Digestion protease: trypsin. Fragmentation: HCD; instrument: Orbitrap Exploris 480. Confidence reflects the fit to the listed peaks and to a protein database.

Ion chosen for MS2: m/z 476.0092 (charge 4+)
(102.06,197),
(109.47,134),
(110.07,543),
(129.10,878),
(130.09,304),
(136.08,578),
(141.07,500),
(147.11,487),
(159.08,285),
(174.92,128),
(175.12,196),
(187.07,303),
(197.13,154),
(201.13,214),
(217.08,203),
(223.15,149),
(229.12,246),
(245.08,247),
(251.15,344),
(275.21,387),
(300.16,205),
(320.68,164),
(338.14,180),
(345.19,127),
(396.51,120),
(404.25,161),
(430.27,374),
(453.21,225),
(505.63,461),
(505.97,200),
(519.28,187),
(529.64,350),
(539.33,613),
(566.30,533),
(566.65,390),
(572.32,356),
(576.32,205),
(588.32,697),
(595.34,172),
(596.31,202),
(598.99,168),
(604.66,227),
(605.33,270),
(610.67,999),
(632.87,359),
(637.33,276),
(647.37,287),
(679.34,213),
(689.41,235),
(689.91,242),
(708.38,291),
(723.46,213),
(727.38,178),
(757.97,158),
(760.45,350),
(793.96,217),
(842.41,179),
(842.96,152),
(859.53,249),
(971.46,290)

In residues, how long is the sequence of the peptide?
It has 16 residues.

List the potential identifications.
ADEAHLLYEVLKDEKK
Est. probability: 99%

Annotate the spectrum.
  610.67 y15^3+
  129.10 y1-H2O
  136.08 imm(Y)
  110.07 imm(H)
  147.11 y1
  505.63 y12^3+
  275.21 y2
  430.27 y7^2+
  632.87 y10^2+
  572.32 y14^3+
  760.45 y6
  130.09 y1-NH3
  187.07 b2
  647.37 y5
  159.08 a2
  859.53 y7
  689.41 y11^2+
  576.32 y9^2+
  102.06 imm(E)
  519.28 y4
  404.25 y3

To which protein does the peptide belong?
RQC P-site tRNA stabilizing factor (rqcP, A0A8S0WVV9), residues 69 to 84.

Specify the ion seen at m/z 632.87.
The ion y10^2+ accounts for m/z 632.87: the last 10 residues (LYEVLKDEKK), charge 2+.